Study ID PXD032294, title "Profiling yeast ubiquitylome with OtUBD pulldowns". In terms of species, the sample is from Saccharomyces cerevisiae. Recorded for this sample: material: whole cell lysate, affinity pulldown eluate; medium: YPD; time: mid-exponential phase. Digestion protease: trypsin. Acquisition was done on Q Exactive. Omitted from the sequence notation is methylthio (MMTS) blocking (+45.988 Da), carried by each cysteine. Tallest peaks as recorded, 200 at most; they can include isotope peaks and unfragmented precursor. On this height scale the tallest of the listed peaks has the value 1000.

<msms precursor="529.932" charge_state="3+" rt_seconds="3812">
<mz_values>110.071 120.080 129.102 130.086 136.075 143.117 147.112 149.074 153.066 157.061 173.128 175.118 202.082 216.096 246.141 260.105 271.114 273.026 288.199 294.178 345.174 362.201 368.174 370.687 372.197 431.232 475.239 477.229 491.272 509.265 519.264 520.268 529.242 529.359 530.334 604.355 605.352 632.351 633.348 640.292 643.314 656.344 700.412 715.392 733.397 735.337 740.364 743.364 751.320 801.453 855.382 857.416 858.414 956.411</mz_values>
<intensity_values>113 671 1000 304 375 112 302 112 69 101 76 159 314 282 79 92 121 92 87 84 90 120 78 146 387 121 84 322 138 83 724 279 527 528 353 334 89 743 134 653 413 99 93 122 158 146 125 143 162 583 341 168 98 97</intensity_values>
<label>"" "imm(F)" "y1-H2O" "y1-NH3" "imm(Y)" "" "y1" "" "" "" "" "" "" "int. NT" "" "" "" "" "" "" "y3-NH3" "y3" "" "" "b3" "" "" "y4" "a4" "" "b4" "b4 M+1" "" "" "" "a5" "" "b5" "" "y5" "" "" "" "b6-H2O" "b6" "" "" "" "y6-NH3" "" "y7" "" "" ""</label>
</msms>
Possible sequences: {"RNTFLTSQYDQSK": "99%"}
PTMs: none
Matched intensity: 57%
Cleavages seen: 8 of 12
Residues the ladder does not order: R1-T3, S7-Q8, Q11-S12